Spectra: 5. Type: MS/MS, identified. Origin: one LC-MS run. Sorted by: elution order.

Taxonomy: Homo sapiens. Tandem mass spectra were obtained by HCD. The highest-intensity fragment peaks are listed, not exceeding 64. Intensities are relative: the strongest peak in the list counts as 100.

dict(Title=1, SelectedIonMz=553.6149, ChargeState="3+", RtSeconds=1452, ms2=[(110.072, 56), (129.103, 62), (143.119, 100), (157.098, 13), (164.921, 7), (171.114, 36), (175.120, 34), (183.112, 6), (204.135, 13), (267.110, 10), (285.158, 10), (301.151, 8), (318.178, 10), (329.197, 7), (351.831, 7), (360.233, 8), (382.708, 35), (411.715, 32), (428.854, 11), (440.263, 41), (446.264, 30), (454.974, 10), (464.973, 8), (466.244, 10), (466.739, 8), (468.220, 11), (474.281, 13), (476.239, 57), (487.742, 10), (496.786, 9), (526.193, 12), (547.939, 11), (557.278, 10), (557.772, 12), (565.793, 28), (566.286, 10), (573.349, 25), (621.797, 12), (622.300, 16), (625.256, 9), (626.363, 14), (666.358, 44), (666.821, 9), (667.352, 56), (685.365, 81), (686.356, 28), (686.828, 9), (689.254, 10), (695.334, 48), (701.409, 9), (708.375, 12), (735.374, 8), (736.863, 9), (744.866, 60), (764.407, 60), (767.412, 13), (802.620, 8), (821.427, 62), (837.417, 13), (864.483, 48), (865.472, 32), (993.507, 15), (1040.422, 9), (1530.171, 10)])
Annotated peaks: 143.12 = a2, 744.87 = y13^2+, 110.07 = immonium H, 695.33 = y12^2+, 171.11 = b2, 175.12 = y1, 565.79 = y9^2+, 573.35 = y5, 993.51 = y8, 474.28 = y4, 547.94 = prec-NH3^3+, 557.28 = y9-NH3^2+, 701.41 = y6, 666.82 = y11^2+
Possible sequences:
- AVVGSDHEYQVNGKR (99%)
Bond coverage: 9 of 14 | From protein: Septin-9 (SEPTIN9, Q9UHD8) | Position in protein: 498-512 | Neutral mass: 1657.823 Da

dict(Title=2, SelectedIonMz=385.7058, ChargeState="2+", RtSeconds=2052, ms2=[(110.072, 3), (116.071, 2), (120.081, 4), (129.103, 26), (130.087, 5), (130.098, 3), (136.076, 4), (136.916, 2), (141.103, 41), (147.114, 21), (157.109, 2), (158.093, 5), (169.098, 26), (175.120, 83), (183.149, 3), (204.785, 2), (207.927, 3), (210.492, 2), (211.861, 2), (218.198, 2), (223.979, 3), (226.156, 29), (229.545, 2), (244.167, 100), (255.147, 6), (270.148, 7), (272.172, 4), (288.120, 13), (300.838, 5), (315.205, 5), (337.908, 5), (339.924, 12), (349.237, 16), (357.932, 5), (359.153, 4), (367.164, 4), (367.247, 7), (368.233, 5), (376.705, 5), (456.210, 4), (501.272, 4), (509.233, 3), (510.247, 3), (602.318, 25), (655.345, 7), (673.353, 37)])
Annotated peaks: 244.17 = y2, 141.10 = a2, 673.35 = y7, 226.16 = y2-H2O, 169.10 = b2, 129.10 = y1-H2O, 602.32 = y6, 147.11 = y1, 288.12 = int ATD, 270.15 = b3, 655.35 = y7-H2O, 130.09 = y1-NH3, 315.21 = y3, 376.71 = prec-H2O^2+, 368.23 = y4-H2O, 501.27 = y5, 367.16 = b4-H2O, 456.21 = b5, 509.23 = b6-H2O
Possible sequences:
- PATDAAPK (99%)
Bond coverage: 6 of 7 | From protein: Septin-9 (SEPTIN9, Q9UHD8) | Position in protein: 179-186 | Neutral mass: 769.397 Da

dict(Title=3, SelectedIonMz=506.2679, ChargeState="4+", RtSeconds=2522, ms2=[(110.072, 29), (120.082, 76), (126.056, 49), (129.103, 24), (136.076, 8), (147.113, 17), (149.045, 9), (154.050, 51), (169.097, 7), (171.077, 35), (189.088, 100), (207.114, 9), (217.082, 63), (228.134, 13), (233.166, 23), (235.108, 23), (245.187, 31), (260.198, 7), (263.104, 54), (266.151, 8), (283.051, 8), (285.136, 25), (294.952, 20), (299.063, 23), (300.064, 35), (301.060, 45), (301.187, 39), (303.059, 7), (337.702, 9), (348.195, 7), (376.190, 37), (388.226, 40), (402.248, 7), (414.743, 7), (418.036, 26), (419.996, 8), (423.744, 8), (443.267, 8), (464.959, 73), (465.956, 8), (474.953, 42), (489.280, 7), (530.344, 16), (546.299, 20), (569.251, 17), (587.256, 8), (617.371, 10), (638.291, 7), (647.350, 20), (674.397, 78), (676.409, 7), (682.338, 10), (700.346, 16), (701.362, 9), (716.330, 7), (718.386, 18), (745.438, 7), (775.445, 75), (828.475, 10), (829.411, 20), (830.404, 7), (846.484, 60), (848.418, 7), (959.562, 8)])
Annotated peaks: 189.09 = a2, 674.40 = y6, 120.08 = immonium F, 775.45 = y7, 217.08 = b2, 846.48 = y8, 388.23 = y7^2+, 110.07 = immonium H, 129.10 = y1-H2O, 147.11 = y1, 530.34 = y4, 617.37 = y5, 828.48 = y8-H2O, 337.70 = y6^2+, 423.74 = y8^2+, 959.56 = y9, 414.74 = y8-H2O^2+, 348.20 = int SFL
Possible sequences:
- SEIFHSQSFLATGSNLRK (90%)
Bond coverage: 8 of 17 | From protein: Septin-10 (SEPTIN10, Q9P0V9) | Position in protein: 427-444 | Neutral mass: 2021.042 Da

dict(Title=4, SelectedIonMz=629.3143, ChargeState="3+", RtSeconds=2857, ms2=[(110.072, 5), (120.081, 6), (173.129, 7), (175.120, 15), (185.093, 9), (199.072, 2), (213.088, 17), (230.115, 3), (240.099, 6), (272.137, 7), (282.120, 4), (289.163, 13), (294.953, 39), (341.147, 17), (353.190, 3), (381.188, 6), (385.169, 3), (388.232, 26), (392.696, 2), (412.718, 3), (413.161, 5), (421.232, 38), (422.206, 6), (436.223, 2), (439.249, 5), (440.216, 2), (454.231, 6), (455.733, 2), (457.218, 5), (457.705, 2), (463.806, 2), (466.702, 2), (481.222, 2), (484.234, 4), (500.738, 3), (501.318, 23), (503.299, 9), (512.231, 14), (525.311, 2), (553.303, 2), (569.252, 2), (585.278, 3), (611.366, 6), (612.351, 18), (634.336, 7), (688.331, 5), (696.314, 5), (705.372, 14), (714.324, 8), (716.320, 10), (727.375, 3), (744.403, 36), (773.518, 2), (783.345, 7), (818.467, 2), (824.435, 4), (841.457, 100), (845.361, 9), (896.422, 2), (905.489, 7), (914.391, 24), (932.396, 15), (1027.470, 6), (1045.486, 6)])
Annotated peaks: 841.46 = y7, 421.23 = y7^2+, 744.40 = y6, 388.23 = y3, 914.39 = b9-H2O, 501.32 = y4, 612.35 = y5-NH3, 341.15 = int PDQ, 213.09 = int PD, 175.12 = y1, 932.40 = b9, 512.23 = b5, 289.16 = y2, 716.32 = b7, 185.09 = int PD-CO, 845.36 = b8, 272.14 = y2-NH3, 120.08 = immonium F, 454.23 = int LPDQ, 1027.47 = b10-H2O, 1045.49 = b10, 381.19 = int SGHV, 413.16 = b4, 688.33 = a7, 110.07 = immonium H, 282.12 = int SGH, 484.23 = a5, 824.44 = y7-NH3, 727.38 = y6-NH3, 412.72 = y7-NH3^2+, 385.17 = a4, 569.25 = b6, 466.70 = b9^2+, 553.30 = int PDQLV
Possible sequences:
- MSGHVGFESLPDQLVNR (99%)
Bond coverage: 12 of 16 | From protein: Septin-10 (SEPTIN10, Q9P0V9) | Position in protein: 43-59 | Neutral mass: 1884.921 Da

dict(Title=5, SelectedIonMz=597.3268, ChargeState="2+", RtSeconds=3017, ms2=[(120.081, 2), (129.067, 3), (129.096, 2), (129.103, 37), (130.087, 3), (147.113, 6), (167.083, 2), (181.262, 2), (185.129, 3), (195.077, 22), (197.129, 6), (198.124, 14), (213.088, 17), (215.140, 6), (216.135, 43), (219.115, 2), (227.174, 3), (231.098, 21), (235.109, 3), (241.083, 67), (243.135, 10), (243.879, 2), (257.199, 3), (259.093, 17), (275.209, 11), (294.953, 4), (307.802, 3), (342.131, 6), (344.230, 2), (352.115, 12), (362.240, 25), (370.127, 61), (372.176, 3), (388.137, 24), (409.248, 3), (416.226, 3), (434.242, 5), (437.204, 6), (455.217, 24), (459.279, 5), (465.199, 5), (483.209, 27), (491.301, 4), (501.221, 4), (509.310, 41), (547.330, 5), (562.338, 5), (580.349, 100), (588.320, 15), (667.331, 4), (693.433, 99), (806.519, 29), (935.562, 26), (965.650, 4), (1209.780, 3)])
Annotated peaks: 580.35 = y5, 693.43 = y6, 241.08 = b2-H2O, 370.13 = b3-H2O, 216.14 = int SK, 509.31 = y4, 129.10 = y1-H2O, 806.52 = y7, 483.21 = b4-H2O, 935.56 = y8, 362.24 = y3, 388.14 = b3, 231.10 = a2, 259.09 = b2, 588.32 = prec-H2O^2+, 198.12 = int SK-H2O, 275.21 = y2, 243.14 = int EI, 147.11 = y1, 215.14 = int EI-CO, 459.28 = y8-H2O^2+, 434.24 = int AFSK, 562.34 = y5-H2O, 491.30 = y4-H2O, 667.33 = b6-H2O, 501.22 = b4, 372.18 = int EEI, 185.13 = int IA, 235.11 = int FS, 130.09 = y1-NH3, 257.20 = y2-H2O, 227.17 = int II, 344.23 = y3-H2O, 219.12 = int AF, 120.08 = immonium F
Possible sequences:
- EEEIIAFSKK (99%)
Bond coverage: 8 of 9 | From protein: Septin-10 (SEPTIN10, Q9P0V9) | Position in protein: 414-423 | Neutral mass: 1192.639 Da